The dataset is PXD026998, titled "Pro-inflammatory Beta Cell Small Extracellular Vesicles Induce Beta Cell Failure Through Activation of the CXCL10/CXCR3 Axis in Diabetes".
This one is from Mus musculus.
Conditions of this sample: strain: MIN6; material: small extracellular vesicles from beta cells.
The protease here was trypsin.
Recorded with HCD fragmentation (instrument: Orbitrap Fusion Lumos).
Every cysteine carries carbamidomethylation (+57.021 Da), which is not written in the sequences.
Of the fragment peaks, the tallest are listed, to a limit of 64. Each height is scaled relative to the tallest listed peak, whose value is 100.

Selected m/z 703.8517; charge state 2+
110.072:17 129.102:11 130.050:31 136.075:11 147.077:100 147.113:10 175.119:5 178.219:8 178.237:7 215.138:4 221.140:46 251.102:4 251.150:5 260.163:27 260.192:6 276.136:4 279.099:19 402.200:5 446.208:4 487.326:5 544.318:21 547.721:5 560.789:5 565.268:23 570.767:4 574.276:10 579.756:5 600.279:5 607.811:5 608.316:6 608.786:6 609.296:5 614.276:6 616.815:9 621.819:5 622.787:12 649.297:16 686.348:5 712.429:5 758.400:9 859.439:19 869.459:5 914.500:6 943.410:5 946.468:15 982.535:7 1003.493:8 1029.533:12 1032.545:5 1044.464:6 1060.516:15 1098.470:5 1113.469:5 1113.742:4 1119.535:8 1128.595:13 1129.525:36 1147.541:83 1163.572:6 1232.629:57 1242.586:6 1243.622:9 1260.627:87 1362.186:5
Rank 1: YDVDRPLSGGSIQ
Reliability: 0.99
Chemical formula: C60H95N17O22
Monoisotopic mass: 1405.6838 Da
Bond coverage: 11 of 12
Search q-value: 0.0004
Organism: Bos taurus
Observed mass: 1405.689 Da
Stretches of unproven order: P6-L7
Explained peaks:
130.050,y1-NH3
136.075,immonium Y
147.077,y1
251.102,a2
260.163,y2
279.099,b2
565.268,b11-H2O(2+)
574.276,b11(2+)
621.819,b12-H2O(2+)
649.297,b5
758.400,y8
859.439,b7
914.500,y9
946.468,b8
1003.493,b9
1029.533,y10
1060.516,b10
1128.595,y11
1129.525,b11-H2O
1147.541,b11
1232.629,a12
1243.622,y12
1260.627,b12